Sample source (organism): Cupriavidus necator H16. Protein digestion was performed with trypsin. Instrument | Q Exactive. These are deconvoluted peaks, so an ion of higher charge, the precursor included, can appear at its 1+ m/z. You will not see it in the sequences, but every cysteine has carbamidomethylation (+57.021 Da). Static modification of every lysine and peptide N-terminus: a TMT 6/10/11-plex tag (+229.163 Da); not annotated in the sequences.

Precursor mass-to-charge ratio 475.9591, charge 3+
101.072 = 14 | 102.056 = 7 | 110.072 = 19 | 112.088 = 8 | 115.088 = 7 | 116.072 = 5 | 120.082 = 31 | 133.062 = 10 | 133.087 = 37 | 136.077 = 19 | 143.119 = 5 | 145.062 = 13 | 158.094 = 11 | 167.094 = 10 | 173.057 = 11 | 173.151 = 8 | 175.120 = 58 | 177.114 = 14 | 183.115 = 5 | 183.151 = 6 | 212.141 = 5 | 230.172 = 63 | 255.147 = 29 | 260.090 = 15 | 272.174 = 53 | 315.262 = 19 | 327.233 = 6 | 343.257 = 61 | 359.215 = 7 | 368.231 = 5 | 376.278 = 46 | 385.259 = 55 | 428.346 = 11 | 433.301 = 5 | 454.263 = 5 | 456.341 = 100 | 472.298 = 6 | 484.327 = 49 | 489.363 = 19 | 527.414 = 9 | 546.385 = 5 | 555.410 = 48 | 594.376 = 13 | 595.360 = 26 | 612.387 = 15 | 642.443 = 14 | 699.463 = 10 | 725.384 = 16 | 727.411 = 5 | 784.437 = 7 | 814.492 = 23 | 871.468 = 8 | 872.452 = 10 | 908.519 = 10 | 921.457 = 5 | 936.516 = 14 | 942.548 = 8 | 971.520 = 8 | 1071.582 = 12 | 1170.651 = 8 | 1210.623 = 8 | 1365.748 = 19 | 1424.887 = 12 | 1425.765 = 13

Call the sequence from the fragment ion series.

Precursor m/z = 475.9591, charge = 3+, neutral mass = 1424.855 Da.

The y series is read from the C-terminus and starts from water plus a proton (19.018):
y1 175.120: +156.102 = R
y2 272.174: +97.054 = P
y3 385.259: +113.085 = L/I
y4 484.327: +99.068 = V
y5 612.387: +128.060 = Q
y6 727.411: +115.024 = D
y7 784.437: +57.026 = G
y8 871.468: +87.031 = S
Last y ion to MH+: 554.39 = a gap (residues unknown)

The b series goes from the N-terminus, and its starting value is a proton (1.007):
b1 343.257: +342.250 = L/I with the terminal +229.16
b2 456.341: +113.084 = L/I
b3 555.410: +99.069 = V
b4 642.443: +87.033 = S
b5 699.463: +57.020 = G
b6 814.492: +115.029 = D
b7 942.548: +128.056 = Q

The matching sequence is LLVSGDQVLPR, which has a calculated mass of 1424.855 Da. The steps do not tell L from I, so the letters chosen there are not shown by the ladders.

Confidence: very strong, 99%
Fragment annotation:
101.072,immonium Q
112.088,immonium R-NH3
145.062,int SG
158.094,y1-NH3
173.057,int GD
175.120,y1
230.172,whole tag
255.147,y2-NH3
260.090,int SGD
272.174,y2
315.262,a1
343.257,b1
368.231,y3-NH3
385.259,y3
428.346,a2
456.341,b2
484.327,y4
527.414,a3
555.410,b3
595.360,y5-NH3
612.387,y5
642.443,b4
699.463,b5
727.411,y6
784.437,y7
814.492,b6
871.468,y8
942.548,b7